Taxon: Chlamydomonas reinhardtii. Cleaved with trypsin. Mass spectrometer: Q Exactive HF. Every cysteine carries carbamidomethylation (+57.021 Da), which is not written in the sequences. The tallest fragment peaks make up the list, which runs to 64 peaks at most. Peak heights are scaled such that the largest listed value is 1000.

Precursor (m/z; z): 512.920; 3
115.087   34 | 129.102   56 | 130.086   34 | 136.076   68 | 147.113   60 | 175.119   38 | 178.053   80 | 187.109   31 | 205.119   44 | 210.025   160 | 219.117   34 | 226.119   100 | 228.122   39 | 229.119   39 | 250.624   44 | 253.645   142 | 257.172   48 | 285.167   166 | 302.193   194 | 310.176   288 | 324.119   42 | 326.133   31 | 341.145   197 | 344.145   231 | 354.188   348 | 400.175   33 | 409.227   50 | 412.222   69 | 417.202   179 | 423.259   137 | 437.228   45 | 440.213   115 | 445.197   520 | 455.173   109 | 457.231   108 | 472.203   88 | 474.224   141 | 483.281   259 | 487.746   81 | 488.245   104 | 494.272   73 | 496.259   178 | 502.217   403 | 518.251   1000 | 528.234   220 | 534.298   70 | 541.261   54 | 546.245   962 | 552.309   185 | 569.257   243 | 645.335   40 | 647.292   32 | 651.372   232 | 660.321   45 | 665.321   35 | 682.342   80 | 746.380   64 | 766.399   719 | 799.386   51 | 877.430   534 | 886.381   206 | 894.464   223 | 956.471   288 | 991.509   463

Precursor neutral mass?
1535.738 Da, obtained as 3 × (m/z − 1.00728).

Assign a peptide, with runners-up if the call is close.
RGACTPQDVEIYK, probability 99%

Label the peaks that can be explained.
y1-H2O at 129.102 | y1-NH3 at 130.086 | Imm-Y at 136.076 | y1 at 147.113 | int. PQ at 226.119 | int. VE at 229.119 | a3 at 257.172 | b3 at 285.167 | y2 at 310.176 | int. DVE-H2O at 326.133 | int. PQD at 341.145 | int. DVE at 344.145 | a4 at 417.202 | y3 at 423.259 | int. PQDV at 440.213 | b4 at 445.197 | int. DVEI at 457.231 | int. QDVE at 472.203 | y8-NH3^2+ at 487.746 | y8^2+ at 496.259 | a5 at 518.251 | b5-H2O at 528.234 | y4-H2O at 534.298 | b5 at 546.245 | int. PQDVE at 569.257 | y5 at 651.372 | int. PQDVEI at 682.342 | y6 at 766.399 | y7-NH3 at 877.430 | b8 at 886.381 | y7 at 894.464 | y8 at 991.509